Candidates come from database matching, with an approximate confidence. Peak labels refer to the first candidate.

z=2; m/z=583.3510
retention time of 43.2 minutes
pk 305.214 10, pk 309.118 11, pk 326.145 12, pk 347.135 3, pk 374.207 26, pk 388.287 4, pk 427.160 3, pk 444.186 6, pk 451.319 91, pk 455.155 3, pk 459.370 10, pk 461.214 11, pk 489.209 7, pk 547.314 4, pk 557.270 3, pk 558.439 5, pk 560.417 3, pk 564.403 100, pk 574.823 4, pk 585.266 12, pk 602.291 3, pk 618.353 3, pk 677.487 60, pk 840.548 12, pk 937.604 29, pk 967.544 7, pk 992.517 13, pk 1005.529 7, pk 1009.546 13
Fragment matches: {"451.319": "y1", "564.403": "y2", "677.487": "y3", "840.548": "y4", "937.604": "y5", "326.145": "b3", "489.209": "b4", "602.291": "b5", "309.118": "b3-NH3", "585.266": "b5-NH3", "461.214": "a4", "374.207": "internal PYL", "305.214": "intact tag"}
Proposed sequence: NNPYLIK[+304.2071], firm, 99%
Modifications: a TMTpro tag on K7; Theoretical neutral mass: 1164.6827 Da; Bonds covered: 5 of 6; Taxon: Homo sapiens; Observed mass: 1164.687 Da; Stretches of unproven order: none

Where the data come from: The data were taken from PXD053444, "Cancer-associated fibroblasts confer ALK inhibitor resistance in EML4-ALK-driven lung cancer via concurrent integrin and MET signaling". The sample was obtained from Homo sapiens. Sample details: run type: fraction series; extract: whole proteome (no phospho-enrichment); tmt channels: vehicle (DMSO) or ALK inhibitor (AL1), monoculture or coculture with fibroblasts, 4 replicates each; fraction: 13. The digesting enzyme was trypsin. Run on Q Exactive.